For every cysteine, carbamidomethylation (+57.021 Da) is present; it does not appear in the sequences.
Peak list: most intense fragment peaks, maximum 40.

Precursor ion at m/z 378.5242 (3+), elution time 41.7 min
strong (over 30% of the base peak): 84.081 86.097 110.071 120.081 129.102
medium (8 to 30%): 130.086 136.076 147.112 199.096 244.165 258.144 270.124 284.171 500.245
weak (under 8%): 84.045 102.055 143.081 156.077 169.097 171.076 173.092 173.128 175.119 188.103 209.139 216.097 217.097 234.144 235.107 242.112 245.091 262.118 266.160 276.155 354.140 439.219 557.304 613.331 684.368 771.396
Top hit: FNTSAISEHK 0.99
Mods: none
Formula: C49H76N14O17
Calculated mass: 1132.5513 Da
Error: -0.5 ppm
Explained intensity: 76%
Backbone bonds with an ion: 7 of 9
Observed mass: 1132.551 Da
Explained peaks: imm. E-H2O 84.045, imm. K-NH3 84.081, imm. L/I 86.097, imm. E 102.055, imm. H 110.071, imm. F 120.081, y1-H2O 129.102, y1-NH3 130.086, y1 147.112, internal NT-CO 188.103, internal NT 216.097, y4-NH3^2 242.112, b2-NH3 245.091, b2 262.118, y2-H2O 266.160, y2 284.171, internal SEH 354.140, y4 500.245, y5 613.331, y6 684.368, y7 771.396

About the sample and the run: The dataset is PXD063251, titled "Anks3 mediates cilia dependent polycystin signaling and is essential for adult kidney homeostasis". This one is from Mus musculus. Sample details: strain: Pkd1 flox/flox; Pax8rtTA; TetOCre; material: primary kidney cell culture; extract: anti-Anks3 immunoprecipitate, 75 kDa gel band. The peptides result from digestion with trypsin. MS/MS acquired on Q Exactive Plus.